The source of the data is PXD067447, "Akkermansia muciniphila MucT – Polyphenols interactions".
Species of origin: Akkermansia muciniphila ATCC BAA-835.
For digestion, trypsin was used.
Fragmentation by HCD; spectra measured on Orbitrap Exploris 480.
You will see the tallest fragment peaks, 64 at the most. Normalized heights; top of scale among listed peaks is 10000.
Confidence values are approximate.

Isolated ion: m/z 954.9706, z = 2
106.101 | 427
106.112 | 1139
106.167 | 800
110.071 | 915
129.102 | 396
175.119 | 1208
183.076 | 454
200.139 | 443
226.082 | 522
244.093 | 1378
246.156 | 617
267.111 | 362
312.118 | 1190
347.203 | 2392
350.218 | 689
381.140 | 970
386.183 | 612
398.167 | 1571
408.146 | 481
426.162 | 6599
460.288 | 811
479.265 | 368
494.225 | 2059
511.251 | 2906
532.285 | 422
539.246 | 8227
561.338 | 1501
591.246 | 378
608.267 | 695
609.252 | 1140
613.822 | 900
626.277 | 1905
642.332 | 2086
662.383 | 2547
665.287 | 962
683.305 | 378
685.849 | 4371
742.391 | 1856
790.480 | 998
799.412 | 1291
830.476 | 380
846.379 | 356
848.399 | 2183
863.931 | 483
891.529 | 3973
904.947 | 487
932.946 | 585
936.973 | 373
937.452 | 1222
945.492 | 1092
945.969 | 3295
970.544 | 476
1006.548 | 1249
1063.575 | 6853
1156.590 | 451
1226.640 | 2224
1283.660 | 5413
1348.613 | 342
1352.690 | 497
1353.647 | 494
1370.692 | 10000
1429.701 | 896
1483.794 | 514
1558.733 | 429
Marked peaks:
m/z 175.119: y1 +R
m/z 246.156: y2 +A
m/z 347.203: y3 +T
m/z 460.288: y4 +I
m/z 561.338: y5 +T
m/z 662.383: y6 +T
m/z 790.480: y7 +K
m/z 891.529: y8 +T
m/z 1006.548: y9 +D
m/z 1063.575: y10 +G
m/z 532.285: y10++
m/z 1226.640: y11 +Y
m/z 613.822: y11++
m/z 1283.660: y12 +G
m/z 642.332: y12++
m/z 1370.692: y13 +S
m/z 685.849: y13++
m/z 742.391: y14++ +I
m/z 799.412: y15++ +N
m/z 863.931: y16++ +E
m/z 183.076: b2 +(pyro)-QA
m/z 312.118: b3 +E
m/z 426.162: b4 +N
m/z 539.246: b5 +I
m/z 626.277: b6 +S
m/z 683.305: b7 +G
m/z 1348.613: b13
m/z 1352.690: y13-H2O
m/z 408.146: b4-H2O
m/z 608.267: b6-H2O
m/z 609.252: b6-NH3
m/z 665.287: b7-H2O
m/z 398.167: a4
m/z 511.251: a5
m/z 945.969: prec-H2O++
m/z 226.082: int(EN-H2O)
m/z 244.093: int(EN)
Proposed peptide: (pyro)-QAENISGYGDTKTTITAR - 99%
Modified residues: cyclisation to pyroglutamate on the N-terminus; Formula: C80H129N23O31; Theoretical neutral mass: 1907.9225 Da; Backbone bonds with an ion: 16 of 17; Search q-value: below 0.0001; Organism: Akkermansia muciniphila